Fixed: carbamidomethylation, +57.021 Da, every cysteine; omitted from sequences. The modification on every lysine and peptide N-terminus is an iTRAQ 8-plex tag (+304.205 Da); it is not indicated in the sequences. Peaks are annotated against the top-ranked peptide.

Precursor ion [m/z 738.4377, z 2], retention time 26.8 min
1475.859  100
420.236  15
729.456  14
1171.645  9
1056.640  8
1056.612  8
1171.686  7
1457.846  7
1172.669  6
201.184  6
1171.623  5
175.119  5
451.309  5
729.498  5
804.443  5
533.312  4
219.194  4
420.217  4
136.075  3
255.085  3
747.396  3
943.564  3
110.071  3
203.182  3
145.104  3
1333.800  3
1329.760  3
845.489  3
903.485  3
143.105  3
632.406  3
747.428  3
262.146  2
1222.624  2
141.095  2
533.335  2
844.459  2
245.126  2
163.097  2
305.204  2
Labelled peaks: 175.119 [y1] | 262.146 [y2] | 729.456 [y7] | 943.564 [y9] | 1056.640 [y10] | 420.236 [b1] | 747.428 [b4] | 804.443 [b5] | 245.126 [y2-NH3]
Suggested sequence: DLVDGVVLVSR (0.99)
Mods: only the fixed ones
Calculated monoisotopic mass: 1474.8662 Da
Cleavages seen: 6 of 10
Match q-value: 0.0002
From protein: Threonine dehydratase (Ahy_A02g005563, A0A445E735)
Observed mass: 1474.861 Da

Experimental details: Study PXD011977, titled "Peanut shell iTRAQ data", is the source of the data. Sample from Arachis hypogaea. Recorded for this sample: run type: fraction series; material: shell; extract: high-pH reversed-phase peptide fraction; itraq channels: mixed treatment conditions. The enzyme used for digestion was trypsin. The experiment used TripleTOF 5600 as its mass spectrometer.